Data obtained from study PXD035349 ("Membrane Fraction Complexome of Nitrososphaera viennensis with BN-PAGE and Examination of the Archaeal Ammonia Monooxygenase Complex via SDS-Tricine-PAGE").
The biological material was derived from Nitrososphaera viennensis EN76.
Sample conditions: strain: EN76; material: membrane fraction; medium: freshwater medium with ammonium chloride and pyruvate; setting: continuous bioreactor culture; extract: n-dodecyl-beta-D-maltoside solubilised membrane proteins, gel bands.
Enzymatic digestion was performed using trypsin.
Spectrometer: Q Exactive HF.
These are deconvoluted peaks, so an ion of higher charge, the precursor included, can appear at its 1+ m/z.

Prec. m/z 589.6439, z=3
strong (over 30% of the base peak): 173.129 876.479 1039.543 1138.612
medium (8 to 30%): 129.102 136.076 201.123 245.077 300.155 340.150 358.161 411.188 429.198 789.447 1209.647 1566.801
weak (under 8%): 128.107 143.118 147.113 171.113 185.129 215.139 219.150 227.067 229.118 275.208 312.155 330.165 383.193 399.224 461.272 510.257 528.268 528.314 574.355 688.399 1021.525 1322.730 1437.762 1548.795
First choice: SLEDLAVYSTNLGEKK, very high, 99%
Precursor error: +0.0 ppm
Matched intensity: 93%
Bonds covered: 13 of 15
Organism: Nitrososphaera viennensis
Neutral mass: 1765.910 Da
Stretches of unproven order: S1-L2, G13-E14
Marked peaks: 129.102 = y1-H2O+ | 136.076 = Imm-Y | 143.118 = int. AV-CO | 147.113 = y1+ | 171.113 = int. AV | 173.129 = a2+ | 185.129 = int. LA | 201.123 = b2+ | 227.067 = int. ED-H2O | 229.118 = int. DL | 245.077 = int. ED | 275.208 = y2+ | 300.155 = int. DLA | 312.155 = b3-H2O+ | 330.165 = b3+ | 340.150 = int. LED-H2O | 358.161 = int. LED | 399.224 = int. DLAV | 429.198 = int. EDLA | 461.272 = y4+ | 574.355 = y5+ | 688.399 = y6+ | 789.447 = y7+ | 876.479 = y8+ | 1021.525 = y9-H2O+ | 1039.543 = y9+ | 1138.612 = y10+ | 1209.647 = y11+ | 1322.730 = y12+ | 1437.762 = y13+ | 1548.795 = y14-H2O+ | 1566.801 = y14+